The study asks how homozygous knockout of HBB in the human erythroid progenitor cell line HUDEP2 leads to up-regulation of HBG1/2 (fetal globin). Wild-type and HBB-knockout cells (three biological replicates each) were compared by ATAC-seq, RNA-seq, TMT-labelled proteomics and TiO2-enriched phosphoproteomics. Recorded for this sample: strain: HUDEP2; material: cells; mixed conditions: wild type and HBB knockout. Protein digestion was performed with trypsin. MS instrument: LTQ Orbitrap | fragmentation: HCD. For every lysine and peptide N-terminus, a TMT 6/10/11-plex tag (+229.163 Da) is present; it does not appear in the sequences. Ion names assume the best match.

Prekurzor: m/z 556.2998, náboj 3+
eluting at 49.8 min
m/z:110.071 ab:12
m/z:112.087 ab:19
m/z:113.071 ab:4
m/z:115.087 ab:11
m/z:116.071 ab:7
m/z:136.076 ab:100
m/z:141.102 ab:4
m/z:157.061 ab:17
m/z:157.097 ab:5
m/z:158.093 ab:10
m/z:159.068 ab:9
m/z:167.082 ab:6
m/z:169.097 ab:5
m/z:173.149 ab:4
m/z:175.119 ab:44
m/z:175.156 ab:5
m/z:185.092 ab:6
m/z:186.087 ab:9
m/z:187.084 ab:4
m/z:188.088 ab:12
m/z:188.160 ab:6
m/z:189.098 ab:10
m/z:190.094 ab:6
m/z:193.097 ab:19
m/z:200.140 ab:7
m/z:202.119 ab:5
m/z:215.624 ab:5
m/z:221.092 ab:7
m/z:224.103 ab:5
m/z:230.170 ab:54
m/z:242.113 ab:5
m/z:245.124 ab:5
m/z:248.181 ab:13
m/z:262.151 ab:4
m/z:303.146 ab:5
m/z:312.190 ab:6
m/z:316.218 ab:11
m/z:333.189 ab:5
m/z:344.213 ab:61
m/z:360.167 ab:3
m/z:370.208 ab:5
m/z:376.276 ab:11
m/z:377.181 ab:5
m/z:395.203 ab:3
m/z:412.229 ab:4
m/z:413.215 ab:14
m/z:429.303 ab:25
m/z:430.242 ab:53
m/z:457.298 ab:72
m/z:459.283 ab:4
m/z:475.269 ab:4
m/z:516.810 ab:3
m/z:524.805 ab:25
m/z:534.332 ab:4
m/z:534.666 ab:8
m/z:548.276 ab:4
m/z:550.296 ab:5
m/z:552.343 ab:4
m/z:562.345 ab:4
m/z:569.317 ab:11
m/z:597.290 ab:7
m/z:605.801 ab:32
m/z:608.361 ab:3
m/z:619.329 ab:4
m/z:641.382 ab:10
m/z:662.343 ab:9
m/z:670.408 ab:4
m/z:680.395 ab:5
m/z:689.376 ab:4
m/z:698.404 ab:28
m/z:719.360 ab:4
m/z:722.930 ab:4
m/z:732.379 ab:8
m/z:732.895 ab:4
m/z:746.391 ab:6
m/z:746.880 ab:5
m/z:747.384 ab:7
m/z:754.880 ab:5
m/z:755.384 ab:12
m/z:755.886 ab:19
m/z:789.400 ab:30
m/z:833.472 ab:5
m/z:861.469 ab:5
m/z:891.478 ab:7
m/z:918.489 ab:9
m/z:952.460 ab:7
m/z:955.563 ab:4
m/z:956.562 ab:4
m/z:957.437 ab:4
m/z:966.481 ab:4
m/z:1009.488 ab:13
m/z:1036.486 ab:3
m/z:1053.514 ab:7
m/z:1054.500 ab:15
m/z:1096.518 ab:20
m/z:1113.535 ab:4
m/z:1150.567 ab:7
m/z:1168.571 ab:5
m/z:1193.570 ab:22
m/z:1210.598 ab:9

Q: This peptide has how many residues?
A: Number of residues: 13.

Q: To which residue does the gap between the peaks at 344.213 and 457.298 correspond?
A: With a residue mass of 113.084, leucine or isoleucine (L/I) matches the gap of 113.085.

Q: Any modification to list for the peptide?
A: No, nothing to report.

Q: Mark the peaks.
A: 175.119 = y1, 262.151 = y2, 333.189 = y3, 430.242 = y4, 215.624 = y4^2, 1113.535 = y10, 1210.598 = y11, 605.801 = y11^2, 662.343 = y12^2, 344.213 = b1, 457.298 = b2, 641.382 = b4, 698.404 = b5, 861.469 = b6, 918.489 = b7, 619.329 = b9^2, 158.093 = y1-17, 245.124 = y2-17, 412.229 = y4-18, 413.215 = y4-17, 569.317 = y5-17, 732.379 = y6-17, 789.400 = y7-17, 395.203 = y7-17^2, 952.460 = y8-17, 1009.488 = y9-17, 1096.518 = y10-17, 548.276 = y10-18^2, 1193.570 = y11-17, 597.290 = y11-17^2, 680.395 = b5-18, 316.218 = a1, 429.303 = a2, 670.408 = a5, 833.472 = a6, 550.296 = precursor-18^3, 141.102 = int PA-28, 157.097 = int PS-28, 167.082 = int PS-18, 169.097 = int PA, 185.092 = int PS, 193.097 = int GY-28, 221.092 = int GY, 224.103 = int PSG-18, 242.113 = int PSG, 112.087 = R-17 immonium, 136.076 = Y immonium, 230.170 = whole tag

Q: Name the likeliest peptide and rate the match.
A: NLPSGYGYRPASR
Confidence: secure, 99%

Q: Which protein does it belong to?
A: Inositol hexakisphosphate and diphosphoinositol-pentakisphosphate kinase 2 (PPIP5K2, O43314), residues 905 to 917.

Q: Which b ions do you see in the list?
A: b1, b2, b4, b5, b6, b7 and b9.

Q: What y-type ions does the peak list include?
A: y1, y2, y3, y4, y10, y11 and y12.

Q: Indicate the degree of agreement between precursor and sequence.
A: Calc. m/z 556.3003, error -0.9 ppm.